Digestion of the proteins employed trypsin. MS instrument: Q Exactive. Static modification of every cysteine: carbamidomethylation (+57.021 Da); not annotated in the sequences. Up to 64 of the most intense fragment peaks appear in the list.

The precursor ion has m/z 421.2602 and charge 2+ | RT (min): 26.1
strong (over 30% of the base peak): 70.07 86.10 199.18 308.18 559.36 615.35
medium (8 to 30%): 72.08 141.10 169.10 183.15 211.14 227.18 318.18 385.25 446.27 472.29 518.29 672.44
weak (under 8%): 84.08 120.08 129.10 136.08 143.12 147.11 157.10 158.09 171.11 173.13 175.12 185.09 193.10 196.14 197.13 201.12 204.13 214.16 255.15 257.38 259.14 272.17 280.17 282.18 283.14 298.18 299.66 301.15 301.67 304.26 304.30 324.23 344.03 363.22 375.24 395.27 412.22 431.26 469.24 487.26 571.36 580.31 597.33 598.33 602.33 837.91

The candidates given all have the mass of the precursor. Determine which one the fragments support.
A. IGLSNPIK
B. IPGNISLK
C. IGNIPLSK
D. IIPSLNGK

D
Matches (b and y ions) = 2 for A, 2 for B, 2 for C and 9 for D.

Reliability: almost certain
Peak assignments:
- y1, 147.11
- y2, 204.13
- y3, 318.18
- y4, 431.26
- y5, 518.29
- y6, 615.35
- y6(2+), 308.18
- b2, 227.18
- b3, 324.23
- y1-H2O, 129.10
- y3-NH3, 301.15
- y6-H2O, 597.33
- y6-NH3, 598.33
- y6-NH3(2+), 299.66
- a2, 199.18
- internal-PS-CO, 157.10
- internal-SL-CO, 173.13
- internal-IP-CO, 183.15
- internal-PS, 185.09
- internal-SL, 201.12
- internal-IP, 211.14
- internal-IPS-H2O, 280.17
- internal-IPS, 298.18
- internal-PSLN, 412.22
- internal-PSLNG, 469.24
- Imm-P, 70.07
- Imm-K-NH3, 84.08
- Imm-L/I, 86.10
Further peaks fit a co-eluting peptide: APIIAVTR, 2+, precursor 420.77. Ions: b2 169.10, y1 175.12, b3 282.18, y3 375.24, b4 395.27, y4 446.27, y5 559.36, y6 672.44